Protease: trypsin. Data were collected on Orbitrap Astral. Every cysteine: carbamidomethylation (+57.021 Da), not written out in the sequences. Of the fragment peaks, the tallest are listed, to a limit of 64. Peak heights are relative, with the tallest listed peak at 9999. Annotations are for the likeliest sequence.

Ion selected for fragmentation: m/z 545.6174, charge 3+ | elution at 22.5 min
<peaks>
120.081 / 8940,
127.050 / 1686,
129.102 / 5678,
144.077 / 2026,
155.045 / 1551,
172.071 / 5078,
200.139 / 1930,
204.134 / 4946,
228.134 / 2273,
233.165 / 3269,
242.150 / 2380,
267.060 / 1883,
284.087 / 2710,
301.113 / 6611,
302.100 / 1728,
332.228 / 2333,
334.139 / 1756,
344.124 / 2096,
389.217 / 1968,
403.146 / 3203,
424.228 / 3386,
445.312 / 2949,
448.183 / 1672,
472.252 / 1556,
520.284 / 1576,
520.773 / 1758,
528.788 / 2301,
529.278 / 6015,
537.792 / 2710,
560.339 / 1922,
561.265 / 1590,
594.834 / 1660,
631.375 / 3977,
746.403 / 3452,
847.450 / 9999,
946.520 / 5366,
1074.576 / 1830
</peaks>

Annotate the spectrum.
204.13 y2, 332.23 y3, 445.31 y4, 560.34 y5, 631.38 y6, 172.07 b2, 129.10 y1-H2O, 155.05 b2-NH3, 144.08 a2, 120.08 F immonium

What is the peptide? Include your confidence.
NGQFVEVTEADLKGK
Confidence: 99%
Also possible: none found

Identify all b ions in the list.
b2.